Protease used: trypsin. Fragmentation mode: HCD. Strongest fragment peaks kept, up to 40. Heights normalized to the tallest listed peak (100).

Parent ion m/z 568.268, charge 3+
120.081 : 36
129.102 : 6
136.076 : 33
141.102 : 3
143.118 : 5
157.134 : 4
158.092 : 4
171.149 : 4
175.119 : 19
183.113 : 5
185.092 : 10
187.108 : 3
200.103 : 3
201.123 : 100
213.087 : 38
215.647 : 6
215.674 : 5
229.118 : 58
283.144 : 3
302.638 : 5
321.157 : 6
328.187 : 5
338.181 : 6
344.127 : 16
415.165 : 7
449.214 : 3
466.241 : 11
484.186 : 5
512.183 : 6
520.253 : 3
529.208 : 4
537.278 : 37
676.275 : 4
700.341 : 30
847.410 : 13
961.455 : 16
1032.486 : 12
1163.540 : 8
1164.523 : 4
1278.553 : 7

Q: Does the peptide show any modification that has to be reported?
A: No reportable modification.

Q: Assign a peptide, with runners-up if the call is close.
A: DLVPDMANFYAQYR
Certainty: 0.99

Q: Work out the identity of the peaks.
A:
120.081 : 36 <imm F>
129.102 : 6 <?>
136.076 : 33 <imm Y>
141.102 : 3 <?>
143.118 : 5 <?>
157.134 : 4 <?>
158.092 : 4 <y1-NH3>
171.149 : 4 <?>
175.119 : 19 <y1>
183.113 : 5 <?>
185.092 : 10 <int(PD-CO)>
187.108 : 3 <?>
200.103 : 3 <int(AQ)>
201.123 : 100 <a2>
213.087 : 38 <int(PD)>
215.647 : 6 <?>
215.674 : 5 <?>
229.118 : 58 <b2>
283.144 : 3 <?>
302.638 : 5 <?>
321.157 : 6 <y2-NH3>
328.187 : 5 <b3>
338.181 : 6 <y2>
344.127 : 16 <int(PDM)>
415.165 : 7 <int(PDMA)>
449.214 : 3 <y3-NH3>
466.241 : 11 <y3>
484.186 : 5 <?>
512.183 : 6 <?>
520.253 : 3 <y4-NH3>
529.208 : 4 <int(PDMAN)>
537.278 : 37 <y4>
676.275 : 4 <int(PDMANF)>
700.341 : 30 <y5>
847.410 : 13 <y6>
961.455 : 16 <y7>
1032.486 : 12 <y8>
1163.540 : 8 <y9>
1164.523 : 4 <?>
1278.553 : 7 <y10>

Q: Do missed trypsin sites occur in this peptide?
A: Missed sites: 0.